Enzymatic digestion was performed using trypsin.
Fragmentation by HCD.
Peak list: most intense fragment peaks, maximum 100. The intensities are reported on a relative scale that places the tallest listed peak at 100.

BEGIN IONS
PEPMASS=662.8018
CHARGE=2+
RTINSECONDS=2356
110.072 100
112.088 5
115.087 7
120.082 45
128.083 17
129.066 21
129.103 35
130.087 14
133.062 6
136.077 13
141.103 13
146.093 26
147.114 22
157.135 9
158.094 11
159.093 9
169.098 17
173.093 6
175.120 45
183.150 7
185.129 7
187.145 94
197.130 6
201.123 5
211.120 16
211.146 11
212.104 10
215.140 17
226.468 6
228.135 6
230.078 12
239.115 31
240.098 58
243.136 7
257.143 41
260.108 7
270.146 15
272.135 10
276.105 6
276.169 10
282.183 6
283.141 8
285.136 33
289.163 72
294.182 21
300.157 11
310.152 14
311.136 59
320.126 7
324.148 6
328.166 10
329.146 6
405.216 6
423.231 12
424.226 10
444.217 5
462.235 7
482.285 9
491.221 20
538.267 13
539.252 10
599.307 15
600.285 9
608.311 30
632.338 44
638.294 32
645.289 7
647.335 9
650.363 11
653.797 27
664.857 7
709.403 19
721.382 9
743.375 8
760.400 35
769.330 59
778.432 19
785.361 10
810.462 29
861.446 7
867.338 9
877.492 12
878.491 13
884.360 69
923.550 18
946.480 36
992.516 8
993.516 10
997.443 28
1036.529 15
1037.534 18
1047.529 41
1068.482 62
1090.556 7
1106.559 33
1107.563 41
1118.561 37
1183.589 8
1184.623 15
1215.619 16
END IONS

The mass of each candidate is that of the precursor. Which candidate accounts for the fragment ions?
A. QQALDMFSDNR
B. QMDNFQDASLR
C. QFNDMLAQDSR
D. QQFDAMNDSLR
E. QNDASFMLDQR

A: QQALDMFSDNR.

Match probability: 0.99
Identified fragments: 175.120 is y1; 289.163 is y2; 491.221 is y4; 638.294 is y5; 769.330 is y6; 884.360 is y7; 997.443 is y8; 1068.482 is y9; 328.166 is b3; 158.094 is y1-NH3; 272.135 is y2-NH3; 867.338 is y7-NH3; 239.115 is b2-H2O; 240.098 is b2-NH3; 310.152 is b3-H2O; 311.136 is b3-NH3; 423.231 is b4-H2O; 424.226 is b4-NH3; 538.267 is b5-H2O; 539.252 is b5-NH3; 653.797 is p-H2O²⁺; 300.157 is ALD internal; 112.088 is imm(R-NH3); 120.082 is imm(F)